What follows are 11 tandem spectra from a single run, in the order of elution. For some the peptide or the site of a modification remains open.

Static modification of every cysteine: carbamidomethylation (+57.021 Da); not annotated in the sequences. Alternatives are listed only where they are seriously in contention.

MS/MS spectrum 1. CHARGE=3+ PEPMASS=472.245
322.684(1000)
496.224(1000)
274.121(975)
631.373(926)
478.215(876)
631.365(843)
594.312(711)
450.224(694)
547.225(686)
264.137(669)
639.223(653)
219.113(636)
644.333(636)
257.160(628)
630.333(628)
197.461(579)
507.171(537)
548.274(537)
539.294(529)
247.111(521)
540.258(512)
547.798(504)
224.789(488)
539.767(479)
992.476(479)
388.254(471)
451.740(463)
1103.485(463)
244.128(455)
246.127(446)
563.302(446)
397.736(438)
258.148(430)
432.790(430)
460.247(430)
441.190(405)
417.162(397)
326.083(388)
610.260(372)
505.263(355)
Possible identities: {"QYGFCKGSVIQK": "90%"}
Modified residues: only the fixed ones
Identified fragments:
322.684(1000) (none)
496.224(1000) (b4)
274.121(975) (b2-18)
631.373(926) (y6)
478.215(876) (b4-18)
631.365(843) (none)
594.312(711) (none)
450.224(694) (none)
547.225(686) (none)
264.137(669) (a2)
639.223(653) (b5-17)
219.113(636) (none)
644.333(636) (none)
257.160(628) (y2-18)
630.333(628) (none)
197.461(579) (none)
507.171(537) (none)
548.274(537) (none)
539.294(529) (none)
247.111(521) (none)
540.258(512) (none)
547.798(504) (none)
224.789(488) (none)
539.767(479) (none)
992.476(479) (none)
388.254(471) (y3)
451.740(463) (y8-17^2)
1103.485(463) (none)
244.128(455) (int GSV)
246.127(446) (none)
563.302(446) (none)
397.736(438) (none)
258.148(430) (y2-17)
432.790(430) (none)
460.247(430) (y8^2)
441.190(405) (none)
417.162(397) (none)
326.083(388) (none)
610.260(372) (none)
505.263(355) (none)

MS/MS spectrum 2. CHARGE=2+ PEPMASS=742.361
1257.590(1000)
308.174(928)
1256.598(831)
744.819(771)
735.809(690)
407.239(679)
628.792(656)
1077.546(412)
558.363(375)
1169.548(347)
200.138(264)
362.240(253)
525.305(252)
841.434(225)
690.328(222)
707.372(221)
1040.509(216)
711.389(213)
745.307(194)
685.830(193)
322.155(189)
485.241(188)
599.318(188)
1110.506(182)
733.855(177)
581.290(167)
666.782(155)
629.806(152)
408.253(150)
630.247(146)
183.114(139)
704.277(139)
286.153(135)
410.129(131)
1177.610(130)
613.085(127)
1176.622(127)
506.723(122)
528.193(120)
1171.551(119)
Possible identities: {"NISEAEEWYKSK": "99%"}
Modified residues: none
Identified fragments:
1257.590(1000) (none)
308.174(928) (none)
1256.598(831) (y10)
744.819(771) (none)
735.809(690) (none)
407.239(679) (none)
628.792(656) (y10^2)
1077.546(412) (none)
558.363(375) (none)
1169.548(347) (y9)
200.138(264) (a2)
362.240(253) (y3)
525.305(252) (y4)
841.434(225) (none)
690.328(222) (none)
707.372(221) (none)
1040.509(216) (y8)
711.389(213) (y5)
745.307(194) (none)
685.830(193) (none)
322.155(189) (none)
485.241(188) (y7^2)
599.318(188) (none)
1110.506(182) (none)
733.855(177) (p-17^2)
581.290(167) (none)
666.782(155) (none)
629.806(152) (none)
408.253(150) (none)
630.247(146) (none)
183.114(139) (none)
704.277(139) (none)
286.153(135) (none)
410.129(131) (none)
1177.610(130) (none)
613.085(127) (none)
1176.622(127) (none)
506.723(122) (none)
528.193(120) (none)
1171.551(119) (none)

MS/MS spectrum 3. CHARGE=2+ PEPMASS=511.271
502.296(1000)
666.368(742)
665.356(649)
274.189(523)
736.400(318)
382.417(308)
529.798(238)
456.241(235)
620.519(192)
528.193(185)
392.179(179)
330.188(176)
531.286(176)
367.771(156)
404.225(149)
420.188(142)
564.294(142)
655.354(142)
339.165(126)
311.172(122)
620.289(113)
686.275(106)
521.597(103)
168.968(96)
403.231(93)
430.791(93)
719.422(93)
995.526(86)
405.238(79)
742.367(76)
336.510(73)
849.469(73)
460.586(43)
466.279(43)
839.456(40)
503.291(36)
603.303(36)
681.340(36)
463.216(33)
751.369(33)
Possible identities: {"EGVAYVEVR": "99%"}
Modified residues: none
Identified fragments:
502.296(1000) (y4)
666.368(742) (none)
665.356(649) (y5)
274.189(523) (y2)
736.400(318) (y6)
382.417(308) (none)
529.798(238) (none)
456.241(235) (none)
620.519(192) (none)
528.193(185) (none)
392.179(179) (none)
330.188(176) (none)
531.286(176) (none)
367.771(156) (none)
404.225(149) (none)
420.188(142) (none)
564.294(142) (none)
655.354(142) (none)
339.165(126) (b4-18)
311.172(122) (none)
620.289(113) (none)
686.275(106) (none)
521.597(103) (none)
168.968(96) (none)
403.231(93) (y3)
430.791(93) (none)
719.422(93) (none)
995.526(86) (none)
405.238(79) (none)
742.367(76) (none)
336.510(73) (none)
849.469(73) (none)
460.586(43) (none)
466.279(43) (none)
839.456(40) (none)
503.291(36) (none)
603.303(36) (none)
681.340(36) (none)
463.216(33) (int AYVE)
751.369(33) (none)

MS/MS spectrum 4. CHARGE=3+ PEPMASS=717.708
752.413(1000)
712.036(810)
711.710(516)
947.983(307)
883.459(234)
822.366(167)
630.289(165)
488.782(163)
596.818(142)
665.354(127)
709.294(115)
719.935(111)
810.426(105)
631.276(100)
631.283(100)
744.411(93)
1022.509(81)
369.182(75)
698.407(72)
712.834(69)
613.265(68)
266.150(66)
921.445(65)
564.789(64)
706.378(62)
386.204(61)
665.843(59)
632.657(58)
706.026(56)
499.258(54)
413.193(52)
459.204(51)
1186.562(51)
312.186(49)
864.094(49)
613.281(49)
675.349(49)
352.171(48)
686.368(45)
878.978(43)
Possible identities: {"QKEFDPTITDASLSLSSRR": "90%"}
Modified residues: none
Identified fragments:
752.413(1000) (y14^2)
712.036(810) (p-17^3)
711.710(516) (p-18^3)
947.983(307) (y17^2)
883.459(234) (y16^2)
822.366(167) (none)
630.289(165) (b5-18)
488.782(163) (y9^2)
596.818(142) (y11^2)
665.354(127) (none)
709.294(115) (none)
719.935(111) (none)
810.426(105) (none)
631.276(100) (b5-17)
631.283(100) (none)
744.411(93) (none)
1022.509(81) (none)
369.182(75) (b3-17)
698.407(72) (none)
712.834(69) (none)
613.265(68) (none)
266.150(66) (none)
921.445(65) (none)
564.789(64) (none)
706.378(62) (none)
386.204(61) (b3)
665.843(59) (none)
632.657(58) (none)
706.026(56) (none)
499.258(54) (none)
413.193(52) (none)
459.204(51) (none)
1186.562(51) (none)
312.186(49) (none)
864.094(49) (none)
613.281(49) (none)
675.349(49) (none)
352.171(48) (none)
686.368(45) (none)
878.978(43) (none)

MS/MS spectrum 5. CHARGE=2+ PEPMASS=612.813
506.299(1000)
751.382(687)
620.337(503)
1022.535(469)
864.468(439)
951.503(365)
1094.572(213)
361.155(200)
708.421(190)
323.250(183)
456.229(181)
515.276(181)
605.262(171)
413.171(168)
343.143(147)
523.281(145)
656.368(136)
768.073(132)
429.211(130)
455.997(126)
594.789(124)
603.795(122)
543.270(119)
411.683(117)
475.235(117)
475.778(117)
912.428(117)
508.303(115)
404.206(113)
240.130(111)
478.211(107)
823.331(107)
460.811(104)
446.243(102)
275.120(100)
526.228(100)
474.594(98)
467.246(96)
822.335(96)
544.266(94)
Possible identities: {"MAASLMNPYVK": "99%"}
Modified residues: none
Identified fragments:
506.299(1000) (y4)
751.382(687) (y6)
620.337(503) (y5)
1022.535(469) (y9)
864.468(439) (y7)
951.503(365) (y8)
1094.572(213) (none)
361.155(200) (b4)
708.421(190) (none)
323.250(183) (none)
456.229(181) (b5-18)
515.276(181) (none)
605.262(171) (none)
413.171(168) (none)
343.143(147) (b4-18)
523.281(145) (none)
656.368(136) (none)
768.073(132) (none)
429.211(130) (none)
455.997(126) (none)
594.789(124) (none)
603.795(122) (none)
543.270(119) (none)
411.683(117) (none)
475.235(117) (none)
475.778(117) (none)
912.428(117) (none)
508.303(115) (none)
404.206(113) (none)
240.130(111) (none)
478.211(107) (none)
823.331(107) (none)
460.811(104) (none)
446.243(102) (none)
275.120(100) (none)
526.228(100) (none)
474.594(98) (none)
467.246(96) (y8-18^2)
822.335(96) (none)
544.266(94) (none)

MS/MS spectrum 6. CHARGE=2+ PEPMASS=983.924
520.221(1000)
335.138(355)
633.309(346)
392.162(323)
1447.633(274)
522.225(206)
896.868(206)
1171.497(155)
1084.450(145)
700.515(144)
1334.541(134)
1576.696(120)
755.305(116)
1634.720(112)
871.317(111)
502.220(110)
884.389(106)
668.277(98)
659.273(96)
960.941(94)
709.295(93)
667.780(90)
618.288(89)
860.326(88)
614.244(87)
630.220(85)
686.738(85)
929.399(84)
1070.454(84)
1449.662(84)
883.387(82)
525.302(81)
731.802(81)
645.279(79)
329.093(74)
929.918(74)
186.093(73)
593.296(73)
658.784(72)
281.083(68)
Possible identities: {"SHCQNQDLTSYIQGCGV": "90%"}
Modified residues: only the fixed ones
Identified fragments:
520.221(1000) (y5)
335.138(355) (y3)
633.309(346) (y6)
392.162(323) (y4)
1447.633(274) (b12)
522.225(206) (none)
896.868(206) (b15^2)
1171.497(155) (b10)
1084.450(145) (b9)
700.515(144) (none)
1334.541(134) (b11)
1576.696(120) (none)
755.305(116) (none)
1634.720(112) (none)
871.317(111) (none)
502.220(110) (none)
884.389(106) (none)
668.277(98) (b11^2 13C)
659.273(96) (b11-17^2)
960.941(94) (none)
709.295(93) (none)
667.780(90) (b11^2)
618.288(89) (none)
860.326(88) (none)
614.244(87) (none)
630.220(85) (none)
686.738(85) (none)
929.399(84) (none)
1070.454(84) (none)
1449.662(84) (none)
883.387(82) (y8)
525.302(81) (none)
731.802(81) (none)
645.279(79) (none)
329.093(74) (none)
929.918(74) (none)
186.093(73) (none)
593.296(73) (none)
658.784(72) (none)
281.083(68) (none)

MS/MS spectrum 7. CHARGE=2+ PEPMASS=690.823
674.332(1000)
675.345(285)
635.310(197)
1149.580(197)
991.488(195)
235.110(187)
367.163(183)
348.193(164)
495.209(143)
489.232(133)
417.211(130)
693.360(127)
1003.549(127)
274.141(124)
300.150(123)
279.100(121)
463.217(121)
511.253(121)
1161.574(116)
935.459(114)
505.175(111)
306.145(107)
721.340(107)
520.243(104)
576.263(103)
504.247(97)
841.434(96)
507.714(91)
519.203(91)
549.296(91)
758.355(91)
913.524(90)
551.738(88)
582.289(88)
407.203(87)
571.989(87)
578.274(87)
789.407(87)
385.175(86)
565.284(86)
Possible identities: {"ACGTFGIPCELR": "90%"}
Modified residues: only the fixed ones
Identified fragments:
674.332(1000) (y5)
675.345(285) (none)
635.310(197) (none)
1149.580(197) (y10)
991.488(195) (y8)
235.110(187) (none)
367.163(183) (none)
348.193(164) (none)
495.209(143) (none)
489.232(133) (none)
417.211(130) (none)
693.360(127) (none)
1003.549(127) (none)
274.141(124) (none)
300.150(123) (none)
279.100(121) (none)
463.217(121) (none)
511.253(121) (none)
1161.574(116) (none)
935.459(114) (none)
505.175(111) (none)
306.145(107) (int GTF)
721.340(107) (none)
520.243(104) (none)
576.263(103) (none)
504.247(97) (none)
841.434(96) (none)
507.714(91) (none)
519.203(91) (b5-18)
549.296(91) (none)
758.355(91) (none)
913.524(90) (none)
551.738(88) (none)
582.289(88) (none)
407.203(87) (none)
571.989(87) (none)
578.274(87) (none)
789.407(87) (none)
385.175(86) (none)
565.284(86) (none)

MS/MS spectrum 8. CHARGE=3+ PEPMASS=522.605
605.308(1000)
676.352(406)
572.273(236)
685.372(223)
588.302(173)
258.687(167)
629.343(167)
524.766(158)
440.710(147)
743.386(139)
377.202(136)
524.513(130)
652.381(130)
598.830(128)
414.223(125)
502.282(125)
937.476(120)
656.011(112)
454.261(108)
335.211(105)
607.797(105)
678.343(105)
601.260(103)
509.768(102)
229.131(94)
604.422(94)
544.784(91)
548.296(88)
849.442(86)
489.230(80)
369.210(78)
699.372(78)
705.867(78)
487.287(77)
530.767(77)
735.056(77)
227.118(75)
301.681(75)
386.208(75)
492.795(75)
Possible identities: {"VKACGLNFADLMAR": "90%"}
Modified residues: only the fixed ones
Identified fragments:
605.308(1000) (y5)
676.352(406) (y6)
572.273(236) (none)
685.372(223) (none)
588.302(173) (none)
258.687(167) (none)
629.343(167) (b6)
524.766(158) (none)
440.710(147) (none)
743.386(139) (b7)
377.202(136) (y3)
524.513(130) (none)
652.381(130) (none)
598.830(128) (none)
414.223(125) (none)
502.282(125) (none)
937.476(120) (none)
656.011(112) (none)
454.261(108) (none)
335.211(105) (none)
607.797(105) (none)
678.343(105) (none)
601.260(103) (none)
509.768(102) (none)
229.131(94) (y2-17)
604.422(94) (none)
544.784(91) (none)
548.296(88) (none)
849.442(86) (none)
489.230(80) (none)
369.210(78) (none)
699.372(78) (none)
705.867(78) (none)
487.287(77) (none)
530.767(77) (none)
735.056(77) (none)
227.118(75) (none)
301.681(75) (none)
386.208(75) (none)
492.795(75) (none)

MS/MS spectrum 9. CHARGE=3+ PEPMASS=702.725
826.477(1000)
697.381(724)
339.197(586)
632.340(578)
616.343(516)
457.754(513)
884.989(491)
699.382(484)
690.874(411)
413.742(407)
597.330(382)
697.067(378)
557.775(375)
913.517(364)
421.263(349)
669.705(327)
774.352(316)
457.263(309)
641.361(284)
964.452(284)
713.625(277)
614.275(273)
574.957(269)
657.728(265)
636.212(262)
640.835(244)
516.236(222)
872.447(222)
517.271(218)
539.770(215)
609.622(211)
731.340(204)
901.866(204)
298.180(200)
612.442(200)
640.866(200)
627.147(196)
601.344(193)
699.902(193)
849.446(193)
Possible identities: {"[Gln->pyro-Glu]-QKVQELQDKLSPLAQELR": "90%"}
Modified residues: cyclisation to pyroglutamate on the N-terminus
Identified fragments:
826.477(1000) (y7)
697.381(724) (none)
339.197(586) (b3)
632.340(578) (b11-17^2)
616.343(516) (y5)
457.754(513) (none)
884.989(491) (none)
699.382(484) (y12^2)
690.874(411) (y12-17^2)
413.742(407) (y7^2)
597.330(382) (b10^2)
697.067(378) (none)
557.775(375) (none)
913.517(364) (y8)
421.263(349) (none)
669.705(327) (none)
774.352(316) (none)
457.263(309) (y8^2)
641.361(284) (none)
964.452(284) (none)
713.625(277) (none)
614.275(273) (none)
574.957(269) (none)
657.728(265) (none)
636.212(262) (none)
640.835(244) (b11^2)
516.236(222) (none)
872.447(222) (none)
517.271(218) (none)
539.770(215) (none)
609.622(211) (none)
731.340(204) (none)
901.866(204) (none)
298.180(200) (none)
612.442(200) (none)
640.866(200) (none)
627.147(196) (none)
601.344(193) (none)
699.902(193) (none)
849.446(193) (none)

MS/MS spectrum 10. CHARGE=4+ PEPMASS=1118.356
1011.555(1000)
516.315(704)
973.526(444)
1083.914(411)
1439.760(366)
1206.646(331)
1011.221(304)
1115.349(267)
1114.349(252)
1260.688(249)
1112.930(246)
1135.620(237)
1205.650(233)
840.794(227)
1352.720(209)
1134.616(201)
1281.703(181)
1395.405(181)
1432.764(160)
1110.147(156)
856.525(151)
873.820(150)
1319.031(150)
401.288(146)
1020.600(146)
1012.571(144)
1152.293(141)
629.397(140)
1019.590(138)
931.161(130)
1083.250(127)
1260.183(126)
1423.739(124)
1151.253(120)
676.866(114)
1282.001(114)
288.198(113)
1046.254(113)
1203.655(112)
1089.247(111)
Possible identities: {"ALPQHLKPFETLLSQNKGGQAFIVGDQISFADYNLLDLLR": "90%"}
Modified residues: none
Identified fragments:
1011.555(1000) (b28^3 13C)
516.315(704) (y4)
973.526(444) (b27^3)
1083.914(411) (none)
1439.760(366) (y12)
1206.646(331) (y10 13C)
1011.221(304) (b28^3)
1115.349(267) (none)
1114.349(252) (none)
1260.688(249) (b23^2 13C)
1112.930(246) (b31^3)
1135.620(237) (y9 13C)
1205.650(233) (y10)
840.794(227) (none)
1352.720(209) (y11)
1134.616(201) (y9)
1281.703(181) (none)
1395.405(181) (none)
1432.764(160) (b39^3)
1110.147(156) (none)
856.525(151) (y7)
873.820(150) (none)
1319.031(150) (b36^3)
401.288(146) (y3)
1020.600(146) (y8 13C)
1012.571(144) (none)
1152.293(141) (none)
629.397(140) (y5)
1019.590(138) (y8)
931.161(130) (none)
1083.250(127) (none)
1260.183(126) (b23^2)
1423.739(124) (none)
1151.253(120) (none)
676.866(114) (y11^2)
1282.001(114) (none)
288.198(113) (y2)
1046.254(113) (none)
1203.655(112) (b22^2)
1089.247(111) (b30^3)

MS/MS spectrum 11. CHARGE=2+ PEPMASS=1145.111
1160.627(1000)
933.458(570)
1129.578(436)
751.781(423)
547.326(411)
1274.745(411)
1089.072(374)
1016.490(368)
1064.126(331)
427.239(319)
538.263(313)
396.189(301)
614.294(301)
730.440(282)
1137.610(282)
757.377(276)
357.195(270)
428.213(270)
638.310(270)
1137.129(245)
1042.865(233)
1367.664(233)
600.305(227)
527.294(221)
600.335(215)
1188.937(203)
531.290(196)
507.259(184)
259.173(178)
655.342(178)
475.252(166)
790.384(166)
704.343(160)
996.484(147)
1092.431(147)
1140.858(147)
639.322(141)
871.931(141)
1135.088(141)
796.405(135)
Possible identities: {"LNQAVEFDVLPAFDALGQLTK": "60%"}
Identified fragments:
1160.627(1000) (y11)
933.458(570) (none)
1129.578(436) (b10)
751.781(423) (none)
547.326(411) (none)
1274.745(411) (none)
1089.072(374) (none)
1016.490(368) (b9)
1064.126(331) (none)
427.239(319) (none)
538.263(313) (none)
396.189(301) (none)
614.294(301) (none)
730.440(282) (y7)
1137.610(282) (none)
757.377(276) (none)
357.195(270) (none)
428.213(270) (int QAVE)
638.310(270) (b6-17)
1137.129(245) (none)
1042.865(233) (none)
1367.664(233) (none)
600.305(227) (none)
527.294(221) (none)
600.335(215) (none)
1188.937(203) (none)
531.290(196) (none)
507.259(184) (none)
259.173(178) (none)
655.342(178) (b6)
475.252(166) (int FDVL)
790.384(166) (none)
704.343(160) (none)
996.484(147) (none)
1092.431(147) (none)
1140.858(147) (none)
639.322(141) (none)
871.931(141) (none)
1135.088(141) (none)
796.405(135) (none)

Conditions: The origin of the sample is Ovis aries. Tissue homogenised in T-PER with protease inhibitors, acetone precipitation, urea, DTT/iodoacetamide, trypsin digestion, stage-tip desalting; label-free shotgun UHPLC-MS/MS on timsTOF Pro. Proteins were digested with trypsin. Tandem mass spectra were obtained on timsTOF Pro.